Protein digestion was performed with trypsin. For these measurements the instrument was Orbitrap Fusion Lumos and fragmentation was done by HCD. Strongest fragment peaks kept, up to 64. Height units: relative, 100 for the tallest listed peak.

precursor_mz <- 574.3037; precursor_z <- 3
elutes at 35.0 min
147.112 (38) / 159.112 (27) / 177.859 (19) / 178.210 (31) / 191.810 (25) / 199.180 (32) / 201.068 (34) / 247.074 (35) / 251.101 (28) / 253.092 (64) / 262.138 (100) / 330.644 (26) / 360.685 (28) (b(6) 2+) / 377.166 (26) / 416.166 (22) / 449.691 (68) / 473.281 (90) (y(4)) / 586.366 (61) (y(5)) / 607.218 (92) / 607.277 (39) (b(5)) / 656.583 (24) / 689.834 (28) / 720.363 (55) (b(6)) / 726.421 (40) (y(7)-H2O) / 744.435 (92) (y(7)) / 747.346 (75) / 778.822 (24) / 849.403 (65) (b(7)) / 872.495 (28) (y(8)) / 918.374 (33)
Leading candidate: SSRFELEQGTLGQIR
Certainty: fairly high
Mods: none
Molecular formula: C73H121N23O25
Intensity explained: 37%
Backbone bonds with an ion: 6 of 14